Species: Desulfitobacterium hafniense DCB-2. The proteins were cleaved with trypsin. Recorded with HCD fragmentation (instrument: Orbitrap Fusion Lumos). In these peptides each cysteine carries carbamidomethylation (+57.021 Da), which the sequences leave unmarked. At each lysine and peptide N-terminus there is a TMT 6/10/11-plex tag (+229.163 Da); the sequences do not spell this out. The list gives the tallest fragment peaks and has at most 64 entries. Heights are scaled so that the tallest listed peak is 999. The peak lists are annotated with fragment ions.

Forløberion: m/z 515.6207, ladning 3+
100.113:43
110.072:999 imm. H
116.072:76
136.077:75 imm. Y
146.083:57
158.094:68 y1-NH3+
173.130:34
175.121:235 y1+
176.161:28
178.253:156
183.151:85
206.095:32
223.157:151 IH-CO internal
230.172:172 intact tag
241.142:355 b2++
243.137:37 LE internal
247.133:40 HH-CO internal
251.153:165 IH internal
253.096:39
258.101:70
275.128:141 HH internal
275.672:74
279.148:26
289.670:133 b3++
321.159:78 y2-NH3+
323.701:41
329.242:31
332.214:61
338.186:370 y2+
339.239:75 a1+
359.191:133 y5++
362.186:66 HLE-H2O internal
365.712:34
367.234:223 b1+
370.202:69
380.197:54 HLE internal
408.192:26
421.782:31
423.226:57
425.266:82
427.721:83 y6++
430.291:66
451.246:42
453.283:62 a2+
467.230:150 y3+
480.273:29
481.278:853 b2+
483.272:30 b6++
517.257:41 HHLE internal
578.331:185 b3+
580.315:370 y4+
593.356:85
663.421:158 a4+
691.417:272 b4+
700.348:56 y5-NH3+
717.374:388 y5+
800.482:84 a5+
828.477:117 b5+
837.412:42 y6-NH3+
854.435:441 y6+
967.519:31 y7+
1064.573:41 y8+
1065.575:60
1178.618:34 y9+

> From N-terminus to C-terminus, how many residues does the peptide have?
The peptide is 10 residues long.

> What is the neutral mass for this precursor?
1543.840 Da, obtained as 3 × (m/z − 1.00728).

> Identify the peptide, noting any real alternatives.
1. HNPIHHLEYR - 0.99